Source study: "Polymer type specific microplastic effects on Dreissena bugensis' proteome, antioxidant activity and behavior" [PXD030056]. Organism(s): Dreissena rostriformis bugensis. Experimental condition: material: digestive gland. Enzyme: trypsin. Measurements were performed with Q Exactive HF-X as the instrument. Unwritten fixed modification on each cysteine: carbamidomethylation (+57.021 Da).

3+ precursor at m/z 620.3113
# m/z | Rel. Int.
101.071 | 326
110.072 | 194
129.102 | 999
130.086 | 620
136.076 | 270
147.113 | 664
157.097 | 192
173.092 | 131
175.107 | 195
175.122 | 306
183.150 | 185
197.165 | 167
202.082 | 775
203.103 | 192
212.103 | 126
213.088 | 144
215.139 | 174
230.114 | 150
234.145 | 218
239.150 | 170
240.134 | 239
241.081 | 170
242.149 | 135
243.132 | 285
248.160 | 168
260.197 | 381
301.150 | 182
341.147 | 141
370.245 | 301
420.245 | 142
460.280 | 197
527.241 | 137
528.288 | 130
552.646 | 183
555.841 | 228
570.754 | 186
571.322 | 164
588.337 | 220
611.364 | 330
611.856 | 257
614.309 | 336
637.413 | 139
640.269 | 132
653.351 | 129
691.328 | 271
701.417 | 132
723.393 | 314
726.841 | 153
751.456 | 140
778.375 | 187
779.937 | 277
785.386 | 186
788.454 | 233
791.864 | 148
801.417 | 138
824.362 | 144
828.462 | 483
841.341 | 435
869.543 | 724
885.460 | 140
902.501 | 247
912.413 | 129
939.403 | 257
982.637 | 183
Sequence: QEQDRSNVNSLQAELK (confidence 0.99)
Mods: none
Theoretical neutral mass: 1857.9181 Da
Bond coverage: 8 of 15
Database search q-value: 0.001
Marked peaks:
- y(1), 147.113
- y(2), 260.197
- y(4), 460.280
- y(5), 588.337
- y(6), 701.417
- y(7), 788.454
- y(8), 902.501
- y(14)^2, 801.417
- y(1)-H2O, 129.102
- y(1)-NH3, 130.086
- y(8)-NH3, 885.460
- b(2)-NH3, 241.081
- b(5)-NH3, 640.269
- b(7)-NH3, 841.341
- b(9)-H2O^2, 527.241
- b(10)-H2O^2, 570.754
- b(12)-H2O^2, 691.328
- b(13)-H2O^2, 726.841
- b(14)-NH3^2, 791.864
- a(1), 101.071
- a(2), 230.114
- prec-H2O^3, 614.309
- internal-SNV, 301.150